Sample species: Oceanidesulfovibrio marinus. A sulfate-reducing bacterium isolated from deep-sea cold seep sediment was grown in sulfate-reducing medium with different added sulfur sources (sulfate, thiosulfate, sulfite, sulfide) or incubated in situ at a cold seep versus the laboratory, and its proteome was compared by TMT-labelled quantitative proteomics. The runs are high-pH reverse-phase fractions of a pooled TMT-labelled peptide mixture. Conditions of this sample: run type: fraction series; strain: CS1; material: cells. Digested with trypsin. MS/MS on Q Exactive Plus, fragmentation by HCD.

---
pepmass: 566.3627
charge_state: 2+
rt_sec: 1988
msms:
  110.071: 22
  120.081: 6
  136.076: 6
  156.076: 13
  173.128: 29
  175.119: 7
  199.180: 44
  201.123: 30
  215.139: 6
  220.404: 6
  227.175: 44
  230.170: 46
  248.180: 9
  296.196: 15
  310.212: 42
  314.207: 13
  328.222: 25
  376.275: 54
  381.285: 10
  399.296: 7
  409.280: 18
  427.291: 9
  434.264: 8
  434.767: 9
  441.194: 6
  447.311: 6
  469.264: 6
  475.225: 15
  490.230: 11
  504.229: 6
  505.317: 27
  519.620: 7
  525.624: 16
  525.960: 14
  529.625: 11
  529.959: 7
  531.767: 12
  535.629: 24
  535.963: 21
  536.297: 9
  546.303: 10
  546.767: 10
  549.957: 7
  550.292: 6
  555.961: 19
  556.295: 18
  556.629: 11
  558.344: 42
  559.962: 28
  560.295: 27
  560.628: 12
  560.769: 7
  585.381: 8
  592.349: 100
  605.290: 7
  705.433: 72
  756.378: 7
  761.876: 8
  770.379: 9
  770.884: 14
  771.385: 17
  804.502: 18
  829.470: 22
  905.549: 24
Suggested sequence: ILTVLSEK(tmt) - 99%
Modified residues: a TMT 6/10/11-plex tag on K8
Theoretical neutral mass: 1130.7114 Da
Intensity explained: 53%
Cleavages seen: 6 of 7
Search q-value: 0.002
Protein: Large ribosomal subunit protein uL29 (rpmC, A0A6P1ZGC1)
Location: 53-60
Observed mass: 1130.711 Da
Residues whose order the peaks leave open: none
Peak assignments: TV-28 internal (173.128), a2 (199.180), TV internal (201.123), LT internal (215.139), b2 (227.175), tag ion (230.170), LTV-18 internal (296.196), b3-18 (310.212), LTV internal (314.207), b3 (328.222), y1 (376.275), a4 (399.296), b4-18 (409.280), b4 (427.291), y2 (505.317), y3 (592.349), y4 (705.433), y5 (804.502), y6 (905.549)